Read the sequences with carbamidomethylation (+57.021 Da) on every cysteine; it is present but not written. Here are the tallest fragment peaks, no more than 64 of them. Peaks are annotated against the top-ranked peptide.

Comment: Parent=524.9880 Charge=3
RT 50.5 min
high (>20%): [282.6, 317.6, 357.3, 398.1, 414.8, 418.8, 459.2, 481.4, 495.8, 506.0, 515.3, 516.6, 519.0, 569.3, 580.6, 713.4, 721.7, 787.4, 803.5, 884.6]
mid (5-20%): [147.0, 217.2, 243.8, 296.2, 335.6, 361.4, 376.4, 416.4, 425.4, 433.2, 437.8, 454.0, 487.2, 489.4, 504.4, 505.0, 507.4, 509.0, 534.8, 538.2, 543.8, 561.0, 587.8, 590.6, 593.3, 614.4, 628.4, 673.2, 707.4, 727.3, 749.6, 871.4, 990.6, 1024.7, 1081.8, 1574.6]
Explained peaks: y_1+ 147.0; y_7++ 357.3; a_4+ 459.2; prec-H2O+++ 519.0; y_10++ 543.8; y_11++ 593.3; b_6+ or y_7+ 713.4; y_13++ 721.7
Peptide candidates:
1. MQQVLIFLGIIGIK (confidence 70%)
2. other (confidence 30%)
Measured neutral mass: 1571.942 Da

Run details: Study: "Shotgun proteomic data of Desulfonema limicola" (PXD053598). The origin of the sample is Desulfonema limicola str. Jadebusen. Cell pellets lysed in urea/thiourea buffer, reduced, alkylated, trypsin in-solution digest; 1 µg peptides on nanoRSLC trap plus 25 cm C18 column, 240-min gradient, captive spray ESI positive, amaZon speed ETD ion trap, top-20 MS/MS. Proteins were digested with trypsin. Which instrument? Bruker Daltonics amaZon series. Low-resolution MS/MS; allow 0.5 m/z on fragment masses.